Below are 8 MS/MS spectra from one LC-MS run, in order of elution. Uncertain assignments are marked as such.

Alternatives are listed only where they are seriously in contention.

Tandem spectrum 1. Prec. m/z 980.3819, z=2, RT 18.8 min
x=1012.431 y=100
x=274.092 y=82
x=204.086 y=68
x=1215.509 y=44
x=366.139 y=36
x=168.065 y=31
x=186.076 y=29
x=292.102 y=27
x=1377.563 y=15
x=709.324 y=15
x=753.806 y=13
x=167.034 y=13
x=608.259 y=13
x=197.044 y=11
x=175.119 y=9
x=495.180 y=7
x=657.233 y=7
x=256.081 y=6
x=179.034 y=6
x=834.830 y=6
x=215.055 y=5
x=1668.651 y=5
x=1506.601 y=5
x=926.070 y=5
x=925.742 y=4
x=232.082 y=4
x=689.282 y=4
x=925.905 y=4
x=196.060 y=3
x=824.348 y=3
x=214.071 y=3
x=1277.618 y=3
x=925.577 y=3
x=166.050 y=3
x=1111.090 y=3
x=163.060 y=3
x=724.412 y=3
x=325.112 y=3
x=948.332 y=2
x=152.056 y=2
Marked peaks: none
Proposed peptides: no confident match
Observed mass: 1958.749 Da

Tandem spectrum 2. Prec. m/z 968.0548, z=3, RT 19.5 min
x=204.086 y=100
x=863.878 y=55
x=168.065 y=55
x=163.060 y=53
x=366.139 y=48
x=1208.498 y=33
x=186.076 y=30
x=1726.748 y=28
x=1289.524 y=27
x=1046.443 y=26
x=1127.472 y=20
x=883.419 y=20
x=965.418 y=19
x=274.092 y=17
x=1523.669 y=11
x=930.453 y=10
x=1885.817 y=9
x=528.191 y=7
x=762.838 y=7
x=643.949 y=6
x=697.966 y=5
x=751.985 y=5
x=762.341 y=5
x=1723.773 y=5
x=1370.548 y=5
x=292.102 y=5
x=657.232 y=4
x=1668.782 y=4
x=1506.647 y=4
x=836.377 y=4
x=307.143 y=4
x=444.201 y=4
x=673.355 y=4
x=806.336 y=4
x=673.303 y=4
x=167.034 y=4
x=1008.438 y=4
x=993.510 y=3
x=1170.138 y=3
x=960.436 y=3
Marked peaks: 168.065 is HexNAc-2H2O oxonium; 186.076 is HexNAc-H2O oxonium; 204.086 is HexNAc oxonium; 307.143 is y2; 366.139 is HexHexNAc oxonium; 444.201 is y3; 528.191 is Hex2HexNAc oxonium; 643.949 is Y2+++; 673.303 is y5; 697.966 is Y3+++; 751.985 is Y4+++; 762.341 is Y0++; 762.838 is Y0++ 13C; 836.377 is y6; 863.878 is Y1++; 965.418 is Y2++; 1046.443 is y8-H2O; 1127.472 is Y4++; 1208.498 is Y5++; 1523.669 is Y0; 1726.748 is Y1
Proposed peptides:
- AMSGINNYTQHC(cam)K carrying about 1378 Da of N-glycan of unsettled composition: probable, 90%
Observed mass: 2901.143 Da

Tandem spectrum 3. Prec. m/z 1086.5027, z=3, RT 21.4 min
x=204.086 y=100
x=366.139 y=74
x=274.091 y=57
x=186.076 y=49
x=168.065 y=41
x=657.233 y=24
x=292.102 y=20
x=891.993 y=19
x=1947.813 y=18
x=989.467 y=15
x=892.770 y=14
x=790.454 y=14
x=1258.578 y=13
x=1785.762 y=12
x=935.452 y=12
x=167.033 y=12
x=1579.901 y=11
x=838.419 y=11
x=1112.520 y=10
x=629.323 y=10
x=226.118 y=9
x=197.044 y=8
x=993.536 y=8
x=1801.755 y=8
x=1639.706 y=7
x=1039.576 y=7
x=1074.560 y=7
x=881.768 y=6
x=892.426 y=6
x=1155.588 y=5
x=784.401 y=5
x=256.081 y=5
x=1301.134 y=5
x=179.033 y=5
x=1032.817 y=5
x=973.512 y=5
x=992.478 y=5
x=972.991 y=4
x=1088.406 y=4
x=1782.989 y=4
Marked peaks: none
Proposed peptides: unidentified
Observed mass: 3256.486 Da

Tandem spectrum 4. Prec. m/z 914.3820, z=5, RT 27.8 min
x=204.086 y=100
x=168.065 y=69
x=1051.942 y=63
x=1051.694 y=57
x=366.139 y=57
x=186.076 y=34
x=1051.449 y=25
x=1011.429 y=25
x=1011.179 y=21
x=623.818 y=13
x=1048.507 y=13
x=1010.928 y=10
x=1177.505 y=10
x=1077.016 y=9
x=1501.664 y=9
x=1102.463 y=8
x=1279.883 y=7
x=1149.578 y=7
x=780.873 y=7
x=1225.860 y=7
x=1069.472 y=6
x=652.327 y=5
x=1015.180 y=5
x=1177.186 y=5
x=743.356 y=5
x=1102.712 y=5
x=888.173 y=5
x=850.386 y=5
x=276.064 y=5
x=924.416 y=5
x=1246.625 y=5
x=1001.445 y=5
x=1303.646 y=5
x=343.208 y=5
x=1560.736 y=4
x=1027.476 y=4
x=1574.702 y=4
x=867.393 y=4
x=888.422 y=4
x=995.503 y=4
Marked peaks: none
Proposed peptides: no peptide assigned
Observed mass: 4566.874 Da

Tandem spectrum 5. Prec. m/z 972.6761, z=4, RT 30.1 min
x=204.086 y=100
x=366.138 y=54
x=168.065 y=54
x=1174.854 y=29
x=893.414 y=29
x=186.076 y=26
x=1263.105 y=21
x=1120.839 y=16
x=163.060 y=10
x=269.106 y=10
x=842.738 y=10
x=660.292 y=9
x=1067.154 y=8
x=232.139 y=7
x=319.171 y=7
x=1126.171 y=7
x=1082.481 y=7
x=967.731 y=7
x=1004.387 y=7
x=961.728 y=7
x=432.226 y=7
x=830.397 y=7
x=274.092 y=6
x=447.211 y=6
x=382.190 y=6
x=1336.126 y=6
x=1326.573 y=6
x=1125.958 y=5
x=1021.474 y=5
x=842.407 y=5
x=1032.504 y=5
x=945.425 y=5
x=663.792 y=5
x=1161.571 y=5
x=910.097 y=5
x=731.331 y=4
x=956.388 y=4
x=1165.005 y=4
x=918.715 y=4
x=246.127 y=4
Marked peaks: 168.065 is HexNAc-2H2O oxonium; 186.076 is HexNAc-H2O oxonium; 204.086 is HexNAc oxonium; 232.139 is y2; 269.106 is b2; 319.171 is y3; 366.138 is HexHexNAc oxonium; 382.190 is b3; 660.292 is y6; 731.331 is y7; 830.397 is y8; 842.407 is Y1+++; 842.738 is Y1+++ 13C; 910.097 is Y2+++; 945.425 is y9; 1082.481 is y10; 1161.571 is Y0++; 1263.105 is Y1++; 1336.126 is Y1+Fuc++
Proposed peptides:
- MHIFQNGSLVIHDVAPEDSGR carrying about 1566 Da of N-glycan of unsettled composition: probable, 90%
Observed mass: 3886.675 Da

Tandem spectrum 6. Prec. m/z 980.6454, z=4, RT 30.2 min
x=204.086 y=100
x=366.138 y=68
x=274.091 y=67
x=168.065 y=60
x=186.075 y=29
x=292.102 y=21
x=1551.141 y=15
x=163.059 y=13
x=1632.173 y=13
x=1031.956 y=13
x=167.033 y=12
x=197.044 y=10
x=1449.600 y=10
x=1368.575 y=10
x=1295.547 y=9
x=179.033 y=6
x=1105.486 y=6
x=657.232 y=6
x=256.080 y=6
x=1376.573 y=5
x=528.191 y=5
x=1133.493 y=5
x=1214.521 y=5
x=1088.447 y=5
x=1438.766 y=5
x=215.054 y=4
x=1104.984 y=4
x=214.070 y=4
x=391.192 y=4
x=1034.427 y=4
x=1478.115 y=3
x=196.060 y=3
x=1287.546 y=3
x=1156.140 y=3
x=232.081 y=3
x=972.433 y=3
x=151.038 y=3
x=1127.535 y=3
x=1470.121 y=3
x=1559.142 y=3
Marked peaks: none
Proposed peptides: no confident match
Observed mass: 3918.552 Da

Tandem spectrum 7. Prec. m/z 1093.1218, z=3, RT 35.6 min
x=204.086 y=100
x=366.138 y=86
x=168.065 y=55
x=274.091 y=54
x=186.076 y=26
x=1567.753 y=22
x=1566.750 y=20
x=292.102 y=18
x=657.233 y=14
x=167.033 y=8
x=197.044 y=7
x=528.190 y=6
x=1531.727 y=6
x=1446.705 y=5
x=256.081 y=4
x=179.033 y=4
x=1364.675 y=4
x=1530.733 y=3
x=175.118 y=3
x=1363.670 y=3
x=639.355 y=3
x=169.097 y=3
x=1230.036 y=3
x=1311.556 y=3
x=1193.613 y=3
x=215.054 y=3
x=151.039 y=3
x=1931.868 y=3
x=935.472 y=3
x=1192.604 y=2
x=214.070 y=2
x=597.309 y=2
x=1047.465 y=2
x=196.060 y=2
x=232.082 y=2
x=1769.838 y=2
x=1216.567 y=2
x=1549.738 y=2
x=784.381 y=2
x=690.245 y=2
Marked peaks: 168.065 is HexNAc-2H2O oxonium; 175.118 is y1; 186.076 is HexNAc-H2O oxonium; 204.086 is HexNAc oxonium; 274.091 is NeuAc-H2O oxonium; 292.102 is NeuAc oxonium; 366.138 is HexHexNAc oxonium; 528.190 is Hex2HexNAc oxonium; 657.233 is HexHexNAcNeuAc oxonium; 935.472 is y7; 1047.465 is Y4++; 1363.670 is Y0; 1364.675 is Y0 13C; 1566.750 is Y1; 1567.753 is Y1 13C; 1769.838 is Y2; 1931.868 is Y3
Proposed peptides:
- N(HexNAc4Hex5NeuAc1)NTVWEFANIR: probable, 90%
Precursor mass error: -0.5 ppm | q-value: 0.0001 | Observed mass: 3276.344 Da | Order not shown by the fragments: N1-V4, W5-I10

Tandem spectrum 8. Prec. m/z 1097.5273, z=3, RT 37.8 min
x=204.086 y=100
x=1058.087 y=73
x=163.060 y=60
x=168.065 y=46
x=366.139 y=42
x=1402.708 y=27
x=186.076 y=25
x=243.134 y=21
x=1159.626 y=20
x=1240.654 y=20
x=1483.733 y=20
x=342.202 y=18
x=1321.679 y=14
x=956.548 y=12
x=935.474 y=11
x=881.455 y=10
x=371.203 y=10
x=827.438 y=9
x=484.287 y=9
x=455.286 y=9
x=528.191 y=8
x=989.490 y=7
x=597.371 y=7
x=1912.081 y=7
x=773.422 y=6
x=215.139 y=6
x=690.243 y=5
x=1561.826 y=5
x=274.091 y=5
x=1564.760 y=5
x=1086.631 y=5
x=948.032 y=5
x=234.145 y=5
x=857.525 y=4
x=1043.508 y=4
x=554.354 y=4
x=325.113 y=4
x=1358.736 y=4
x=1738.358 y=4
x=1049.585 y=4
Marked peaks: 168.065 is HexNAc-2H2O oxonium; 186.076 is HexNAc-H2O oxonium; 204.086 is HexNAc oxonium; 215.139 is a2; 234.145 is y2; 243.134 is b2; 342.202 is b3; 366.139 is HexHexNAc oxonium; 371.203 is y3; 455.286 is b4; 484.287 is y4; 528.191 is Hex2HexNAc oxonium; 554.354 is b5; 597.371 is y5; 773.422 is Y2+++; 827.438 is Y3+++; 857.525 is y7; 881.455 is Y4+++; 935.474 is Y5+++; 956.548 is Y0++; 1058.087 is Y1++; 1086.631 is y9; 1159.626 is Y2++; 1240.654 is Y3++; 1321.679 is Y4++; 1358.736 is y12; 1402.708 is Y5++; 1912.081 is Y0
Proposed peptides:
- IEVLVSNATQFIILHSK with an N-glycan of about 1378 Da, composition not settled: probable, 90%
Observed mass: 3289.560 Da

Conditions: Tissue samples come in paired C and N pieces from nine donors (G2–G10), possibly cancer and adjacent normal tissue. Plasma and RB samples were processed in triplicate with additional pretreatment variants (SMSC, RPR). Digestion of the proteins employed trypsin. Fragmentation = HCD.